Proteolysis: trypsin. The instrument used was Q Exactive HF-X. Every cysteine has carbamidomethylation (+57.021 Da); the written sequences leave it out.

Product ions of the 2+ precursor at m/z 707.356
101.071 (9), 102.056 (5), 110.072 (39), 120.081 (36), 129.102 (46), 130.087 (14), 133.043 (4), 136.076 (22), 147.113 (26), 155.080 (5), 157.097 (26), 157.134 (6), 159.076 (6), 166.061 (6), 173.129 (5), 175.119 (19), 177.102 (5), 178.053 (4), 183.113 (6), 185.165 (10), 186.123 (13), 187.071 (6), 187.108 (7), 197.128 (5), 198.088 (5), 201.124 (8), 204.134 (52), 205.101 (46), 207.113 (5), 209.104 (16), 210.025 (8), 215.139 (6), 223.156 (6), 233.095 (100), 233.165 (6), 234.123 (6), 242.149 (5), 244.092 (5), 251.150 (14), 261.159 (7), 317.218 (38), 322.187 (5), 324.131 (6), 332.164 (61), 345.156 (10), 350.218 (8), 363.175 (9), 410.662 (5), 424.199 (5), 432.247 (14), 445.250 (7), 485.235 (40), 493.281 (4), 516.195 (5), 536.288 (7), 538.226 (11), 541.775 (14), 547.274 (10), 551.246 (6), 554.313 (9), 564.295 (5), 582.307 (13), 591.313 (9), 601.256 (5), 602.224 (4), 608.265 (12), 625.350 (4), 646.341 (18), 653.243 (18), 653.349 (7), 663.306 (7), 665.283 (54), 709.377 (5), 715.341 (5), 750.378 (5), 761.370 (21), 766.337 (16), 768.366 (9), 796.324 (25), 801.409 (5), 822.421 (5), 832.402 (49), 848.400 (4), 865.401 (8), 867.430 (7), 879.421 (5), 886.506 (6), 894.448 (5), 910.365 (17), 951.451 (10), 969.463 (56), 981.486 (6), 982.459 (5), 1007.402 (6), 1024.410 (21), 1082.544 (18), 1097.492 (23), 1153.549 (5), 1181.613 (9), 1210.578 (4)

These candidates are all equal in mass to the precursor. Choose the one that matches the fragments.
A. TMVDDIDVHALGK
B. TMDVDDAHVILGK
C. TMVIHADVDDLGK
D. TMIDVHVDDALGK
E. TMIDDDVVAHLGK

Final answer: C, TMVIHADVDDLGK. Count of matched b and y ions: 11 for A, 8 for B, 24 for C, 8 for D and 8 for E.

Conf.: very high, 99%
Identified fragments: {"immonium H": 110.072, "y1-H2O": 129.102, "y1-NH3": 130.087, "y1": 147.113, "int AD-CO": 159.076, "y2-H2O": 186.123, "int AD": 187.071, "y2-NH3": 187.108, "y2": 204.134, "a2": 205.101, "int HA": 209.104, "int IH-CO": 223.156, "b2": 233.095, "int IH": 251.150, "y3": 317.218, "int IHA": 322.187, "int HAD": 324.131, "b3": 332.164, "int VIH": 350.218, "y4": 432.247, "b4": 445.250, "y9²⁺": 485.235, "y10²⁺": 541.775, "y5": 547.274, "a5": 554.313, "b5-H2O": 564.295, "b5": 582.307, "y11²⁺": 591.313, "a6": 625.350, "y6": 646.341, "b6": 653.349, "y7": 761.370, "b7": 768.366, "y8": 832.402, "b8": 867.430, "y9-H2O": 951.451, "y9": 969.463, "b9": 982.459, "y10": 1082.544, "b10": 1097.492, "y11": 1181.613, "b11": 1210.578}